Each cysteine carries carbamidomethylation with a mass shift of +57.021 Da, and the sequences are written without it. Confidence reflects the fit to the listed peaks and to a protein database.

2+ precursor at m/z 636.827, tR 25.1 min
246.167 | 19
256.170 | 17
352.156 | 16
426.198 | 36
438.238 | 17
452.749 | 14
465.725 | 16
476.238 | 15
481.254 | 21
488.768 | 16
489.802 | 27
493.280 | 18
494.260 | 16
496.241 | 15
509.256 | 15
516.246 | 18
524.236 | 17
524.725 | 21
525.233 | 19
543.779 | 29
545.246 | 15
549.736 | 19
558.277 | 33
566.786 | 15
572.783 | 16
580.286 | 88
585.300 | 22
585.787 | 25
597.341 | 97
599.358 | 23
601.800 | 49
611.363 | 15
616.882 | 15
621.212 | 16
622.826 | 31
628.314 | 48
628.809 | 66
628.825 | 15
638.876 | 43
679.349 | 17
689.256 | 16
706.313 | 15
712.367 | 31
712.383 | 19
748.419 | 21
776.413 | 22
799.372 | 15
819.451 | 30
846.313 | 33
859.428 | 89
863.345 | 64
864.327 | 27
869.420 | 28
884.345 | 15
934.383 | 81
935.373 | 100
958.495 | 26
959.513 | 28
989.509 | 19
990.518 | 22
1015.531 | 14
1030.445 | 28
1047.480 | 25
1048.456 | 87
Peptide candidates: {"LSNVFDHVVSR": 0.90}
Molecular formula: C56H89N17O17
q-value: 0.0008
Observed mass: 1271.639 Da
Residues whose order the peaks leave open: S2-N3, H7-R11
Interpreted peaks: 580.286 (y10++), 597.341 (y5), 628.314 (prec-NH3++), 712.367 (y6), 859.428 (y7), 958.495 (y8)

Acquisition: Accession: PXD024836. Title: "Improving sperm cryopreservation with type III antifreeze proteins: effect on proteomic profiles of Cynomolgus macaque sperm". Conditions of this sample: organism: Macaca fascicularis; material: sperm. Proteins were cut into peptides with trypsin. Acquisition was done on timsTOF Pro.